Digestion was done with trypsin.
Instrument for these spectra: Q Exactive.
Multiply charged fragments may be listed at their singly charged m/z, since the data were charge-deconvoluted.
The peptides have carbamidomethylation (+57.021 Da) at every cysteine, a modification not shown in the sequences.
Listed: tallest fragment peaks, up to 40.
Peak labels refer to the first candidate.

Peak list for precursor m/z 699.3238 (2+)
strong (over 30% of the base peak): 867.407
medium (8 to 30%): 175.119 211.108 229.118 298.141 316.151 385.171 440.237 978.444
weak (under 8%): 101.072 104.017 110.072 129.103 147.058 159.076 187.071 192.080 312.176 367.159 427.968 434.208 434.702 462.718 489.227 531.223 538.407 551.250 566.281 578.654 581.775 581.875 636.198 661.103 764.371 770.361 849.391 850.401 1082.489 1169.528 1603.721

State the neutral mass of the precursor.
From (m/z − 1.00728) × 2 we get 1396.633 Da.

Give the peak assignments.
175.119: y1 +R, 312.176: y2 +H, 440.237: y4 +GA, 770.361: y7 +NTD, 867.407: y8 +P, 434.208: y8 2+, 1082.489: y10 +SQ, 1169.528: y11 +S, 229.118: b2 +[Acetyl]-SV, 316.151: b3 +S, 849.391: y8-H2O, 978.444: y9-NH3, 489.227: y9-H2O 2+, 211.108: b2-H2O, 298.141: b3-H2O, 385.171: b4-H2O, 101.072: immonium Q, 110.072: immonium H, 850.401: y8-H2O 13C

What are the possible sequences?
  [Acetyl]-SVSSQPNTDGAHR (99%)

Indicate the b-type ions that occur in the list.
b2 and b3.

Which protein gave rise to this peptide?
non-specific serine/threonine protein kinase (Tb09.211.4890, Q38D21), residues 2 to 14.